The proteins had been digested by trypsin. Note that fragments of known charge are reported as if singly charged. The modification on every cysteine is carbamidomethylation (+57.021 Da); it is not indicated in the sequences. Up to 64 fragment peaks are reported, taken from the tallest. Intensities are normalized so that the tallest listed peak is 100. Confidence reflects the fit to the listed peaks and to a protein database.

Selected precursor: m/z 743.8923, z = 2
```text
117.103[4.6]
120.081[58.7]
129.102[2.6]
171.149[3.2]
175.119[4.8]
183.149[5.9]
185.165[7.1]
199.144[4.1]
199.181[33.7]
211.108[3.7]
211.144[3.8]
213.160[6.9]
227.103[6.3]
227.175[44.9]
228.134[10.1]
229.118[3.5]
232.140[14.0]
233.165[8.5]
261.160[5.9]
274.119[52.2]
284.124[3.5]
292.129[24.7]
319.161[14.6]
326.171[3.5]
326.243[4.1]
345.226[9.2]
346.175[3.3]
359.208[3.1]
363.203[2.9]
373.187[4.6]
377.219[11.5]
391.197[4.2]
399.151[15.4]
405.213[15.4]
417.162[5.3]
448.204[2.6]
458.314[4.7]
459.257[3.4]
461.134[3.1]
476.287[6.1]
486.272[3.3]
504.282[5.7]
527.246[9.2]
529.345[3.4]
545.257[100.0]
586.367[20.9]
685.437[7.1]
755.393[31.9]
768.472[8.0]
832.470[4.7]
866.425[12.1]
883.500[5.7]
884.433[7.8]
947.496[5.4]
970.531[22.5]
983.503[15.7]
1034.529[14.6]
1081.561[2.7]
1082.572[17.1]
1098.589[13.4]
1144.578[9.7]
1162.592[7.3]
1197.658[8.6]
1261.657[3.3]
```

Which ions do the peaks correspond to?
y3	319.161
y4	448.204
y5	545.257
y7	755.393
y8	884.433
y9	983.503
y10	1082.572
b3	292.129
b4	405.213
b5	504.282
y1-H2O	129.102
y5-H2O	527.246
y8-H2O	866.425
b3-H2O	274.119
b5-H2O	486.272
a4	377.219
a5	476.287
internal-VV-CO	171.149
internal-PI-CO	183.149
internal-IV-CO	185.165
internal-VV	199.144
internal-VE-H2O	211.108
internal-PI	211.144
internal-IV	213.160
internal-EP	227.103
internal-VE	229.118
internal-FI-CO	233.165
internal-FI	261.160
internal-PEG	284.124
internal-VEP	326.171
internal-PEGD	399.151
immonium F	120.081

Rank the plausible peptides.
GSFIVVEPIPEGDK (almost certain)

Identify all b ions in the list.
b3, b4 and b5.